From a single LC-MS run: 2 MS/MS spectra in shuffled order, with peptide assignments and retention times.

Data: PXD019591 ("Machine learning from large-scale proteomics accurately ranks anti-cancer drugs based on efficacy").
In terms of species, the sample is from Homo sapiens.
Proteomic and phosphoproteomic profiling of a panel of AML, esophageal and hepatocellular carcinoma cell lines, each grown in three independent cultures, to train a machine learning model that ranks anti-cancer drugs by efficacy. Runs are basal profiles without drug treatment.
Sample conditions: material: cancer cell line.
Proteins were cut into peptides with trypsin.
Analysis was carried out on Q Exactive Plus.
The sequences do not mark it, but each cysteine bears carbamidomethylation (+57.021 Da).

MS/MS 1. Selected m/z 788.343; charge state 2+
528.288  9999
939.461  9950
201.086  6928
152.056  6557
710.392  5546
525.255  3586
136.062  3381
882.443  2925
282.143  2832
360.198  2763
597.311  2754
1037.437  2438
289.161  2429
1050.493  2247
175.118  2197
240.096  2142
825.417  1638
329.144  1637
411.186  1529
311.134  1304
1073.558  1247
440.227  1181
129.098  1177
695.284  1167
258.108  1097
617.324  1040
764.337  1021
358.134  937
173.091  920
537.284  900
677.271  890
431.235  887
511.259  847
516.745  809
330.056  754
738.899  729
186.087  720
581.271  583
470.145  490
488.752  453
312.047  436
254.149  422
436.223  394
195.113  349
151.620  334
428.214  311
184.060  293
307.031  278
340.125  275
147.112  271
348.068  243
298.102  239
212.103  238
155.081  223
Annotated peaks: 175.12 -> y1+ +R, 289.16 -> y2+ +N, 360.20 -> y3+ +A, 431.24 -> y4+ +A, 528.29 -> y5+ +P, 695.28 -> y6+ +S[Phospho], 1037.44 -> y10+, 282.14 -> b3+ +[Gln->pyro-Glu]-QVA, 411.19 -> b4+ +E, 511.26 -> y5-NH3+, 597.31 -> y6-H3PO4+, 677.27 -> y6-H2O+, 710.39 -> y7-H3PO4+, 825.42 -> y8-H3PO4+, 882.44 -> y9-H3PO4+, 939.46 -> y10-H3PO4+, 254.15 -> a3+, 173.09 -> internal AE-CO, 186.09 -> internal QG, 201.09 -> internal AE, 240.10 -> internal EQ-H2O, 258.11 -> internal EQ, 311.13 -> internal AEQ-H2O, 329.14 -> internal AEQ, 358.13 -> internal QGGD, 428.21 -> internal VAEQ
Proposed sequence: [Gln->pyro-Glu]-QVAEQGGDLS[Phospho]PAANR
Confidence: 99%
Recorded at 44.8 min

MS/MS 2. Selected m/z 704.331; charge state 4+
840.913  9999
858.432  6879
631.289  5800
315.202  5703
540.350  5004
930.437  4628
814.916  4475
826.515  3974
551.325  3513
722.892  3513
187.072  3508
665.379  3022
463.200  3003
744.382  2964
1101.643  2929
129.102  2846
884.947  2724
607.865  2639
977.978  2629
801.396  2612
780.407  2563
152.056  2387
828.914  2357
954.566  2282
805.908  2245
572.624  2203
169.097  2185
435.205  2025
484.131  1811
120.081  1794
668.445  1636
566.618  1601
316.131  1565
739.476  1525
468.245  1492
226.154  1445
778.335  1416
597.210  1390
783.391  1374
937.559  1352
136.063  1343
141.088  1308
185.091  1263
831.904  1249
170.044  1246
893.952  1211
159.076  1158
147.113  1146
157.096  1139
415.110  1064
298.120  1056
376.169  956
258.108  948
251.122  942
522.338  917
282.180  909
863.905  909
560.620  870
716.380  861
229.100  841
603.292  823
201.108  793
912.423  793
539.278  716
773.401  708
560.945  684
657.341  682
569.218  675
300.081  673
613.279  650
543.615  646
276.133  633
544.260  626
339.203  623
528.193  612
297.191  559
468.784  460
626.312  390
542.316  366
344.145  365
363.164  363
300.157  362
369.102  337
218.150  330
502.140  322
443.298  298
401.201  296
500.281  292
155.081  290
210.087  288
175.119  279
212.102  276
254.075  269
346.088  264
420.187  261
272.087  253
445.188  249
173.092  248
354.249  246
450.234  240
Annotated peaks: 147.11 -> y1+ +K, 218.15 -> y2+ +A, 315.20 -> y3+ +P, 443.30 -> y4+ +K, 540.35 -> y5+ +P, 668.45 -> y6+ +K, 739.48 -> y7+ +A, 826.52 -> y8+ +S, 954.57 -> y9+ +Q, 1101.64 -> y10+ +F, 551.33 -> y10++, 607.87 -> y11++ +L, 665.38 -> y12++ +D, 722.89 -> y13++ +D, 780.41 -> y14++ +D, 863.91 -> y15++ +S[Phospho], 185.09 -> b2+ +SP, 316.13 -> b3+ +M, 463.20 -> b4+ +F, 631.29 -> b6+ +PA, 801.40 -> b8+ +LG, 930.44 -> b9+ +E, 129.10 -> y1-H2O+, 297.19 -> y3-H2O+, 468.78 -> y9-H2O++, 542.32 -> y10-H2O++, 814.92 -> y15-H3PO4++, 858.43 -> y16-H3PO4++, 893.95 -> y17-H3PO4++, 298.12 -> b3-H2O+, 445.19 -> b4-H2O+, 613.28 -> b6-H2O+, 783.39 -> b8-H2O+, 912.42 -> b9-H2O+, 157.10 -> a2+, 435.21 -> a4+, 603.29 -> a6+, 773.40 -> a8+, 159.08 -> internal AS, 169.10 -> internal PA, 187.07 -> internal GE, 226.15 -> internal KP, 229.10 -> internal PM, 258.11 -> internal GEA, 276.13 -> internal FQ, 282.18 -> internal PAL, 300.16 -> internal LGE, 339.20 -> internal PALG, 344.15 -> internal DDL, 346.09 -> internal DDD, 354.25 -> internal KPK, 363.16 -> internal FQS, 376.17 -> internal PMF, 468.25 -> internal PALGE, 539.28 -> internal PALGEA, 544.26 -> internal PMFPA, 657.34 -> internal PMFPAL, 120.08 -> Imm-F
Proposed sequence: SPMFPALGEASS[Phospho]DDDLFQSAKPKPAK
Confidence: 98%
Recorded at 57.3 min